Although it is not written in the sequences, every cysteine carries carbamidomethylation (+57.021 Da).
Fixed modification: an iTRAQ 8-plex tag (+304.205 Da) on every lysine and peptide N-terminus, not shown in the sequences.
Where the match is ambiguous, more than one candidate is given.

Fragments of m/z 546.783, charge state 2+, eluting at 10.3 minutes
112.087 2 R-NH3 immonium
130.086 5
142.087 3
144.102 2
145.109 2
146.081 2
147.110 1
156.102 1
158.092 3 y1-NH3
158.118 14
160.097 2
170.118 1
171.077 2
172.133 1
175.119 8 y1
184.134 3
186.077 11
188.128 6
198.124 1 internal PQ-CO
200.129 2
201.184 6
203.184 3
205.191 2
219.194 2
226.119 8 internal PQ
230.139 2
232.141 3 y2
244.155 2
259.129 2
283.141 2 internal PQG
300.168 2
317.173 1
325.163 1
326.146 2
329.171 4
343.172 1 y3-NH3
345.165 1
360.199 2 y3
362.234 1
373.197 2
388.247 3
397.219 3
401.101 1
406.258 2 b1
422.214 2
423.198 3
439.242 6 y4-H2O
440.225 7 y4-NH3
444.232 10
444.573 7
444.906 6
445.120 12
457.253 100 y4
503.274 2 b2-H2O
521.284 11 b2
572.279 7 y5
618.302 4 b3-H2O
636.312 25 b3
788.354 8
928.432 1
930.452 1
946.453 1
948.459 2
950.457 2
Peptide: TDDPQGR [high]
PTMs: only the fixed ones | Formula: C37[13C]7H73N14[15N]O17 | Theoretical neutral mass: 1091.5514 Da | Matched intensity: 56% | Backbone bonds with an ion: 6 of 6 | Protein match: Damage-specific DNA binding protein 1 (Ddb1, A0ABK0LHY0) | Protein positions: 194-200

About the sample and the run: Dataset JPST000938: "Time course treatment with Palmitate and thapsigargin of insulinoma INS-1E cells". Derived from Rattus rattus. Experimental condition: material: INS-1E insulinoma cells; strain: INS-1E. Proteins were digested with trypsin. How were the spectra acquired? On LTQ Orbitrap Velos, using HCD.